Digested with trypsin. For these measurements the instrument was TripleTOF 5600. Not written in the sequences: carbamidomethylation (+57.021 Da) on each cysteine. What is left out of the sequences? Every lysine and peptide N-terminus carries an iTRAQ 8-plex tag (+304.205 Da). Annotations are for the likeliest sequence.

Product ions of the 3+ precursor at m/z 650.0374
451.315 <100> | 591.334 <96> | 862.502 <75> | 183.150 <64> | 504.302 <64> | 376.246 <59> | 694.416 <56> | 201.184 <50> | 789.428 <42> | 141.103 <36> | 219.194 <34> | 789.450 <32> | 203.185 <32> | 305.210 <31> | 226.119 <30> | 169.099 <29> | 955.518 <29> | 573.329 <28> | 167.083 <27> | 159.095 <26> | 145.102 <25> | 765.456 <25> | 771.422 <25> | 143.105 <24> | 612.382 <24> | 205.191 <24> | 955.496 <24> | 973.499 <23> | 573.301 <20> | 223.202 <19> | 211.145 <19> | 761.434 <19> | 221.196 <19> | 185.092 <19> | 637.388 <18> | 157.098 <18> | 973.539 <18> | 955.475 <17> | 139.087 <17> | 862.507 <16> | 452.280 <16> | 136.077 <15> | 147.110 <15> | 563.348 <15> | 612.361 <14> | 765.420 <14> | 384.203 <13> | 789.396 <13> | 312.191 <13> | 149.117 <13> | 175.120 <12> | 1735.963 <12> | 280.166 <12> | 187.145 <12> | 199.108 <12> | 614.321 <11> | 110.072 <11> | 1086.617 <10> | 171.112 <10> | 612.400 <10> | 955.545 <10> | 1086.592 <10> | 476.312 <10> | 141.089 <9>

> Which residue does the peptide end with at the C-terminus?
K, lysine.

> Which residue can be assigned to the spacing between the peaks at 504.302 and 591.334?
The spacing of 87.032 matches serine (S), whose residue mass is 87.032.

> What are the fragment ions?
m/z 451.32: y1 +K
m/z 637.39: y2 +W
m/z 694.42: y3 +G
m/z 765.46: y4 +A
m/z 862.51: y5 +P
m/z 376.25: b1 +A
m/z 504.30: b2 +Q
m/z 591.33: b3 +S
m/z 789.45: b5 +PT
m/z 973.54: b7 +PS
m/z 1086.62: b8 +L
m/z 573.33: b3-H2O
m/z 771.42: b5-H2O
m/z 955.52: b7-H2O
m/z 476.31: a2
m/z 563.35: a3
m/z 226.12: internal PAG
m/z 305.21: tag ion

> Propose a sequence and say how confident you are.
AQSPTPSLPAGWK [0.99]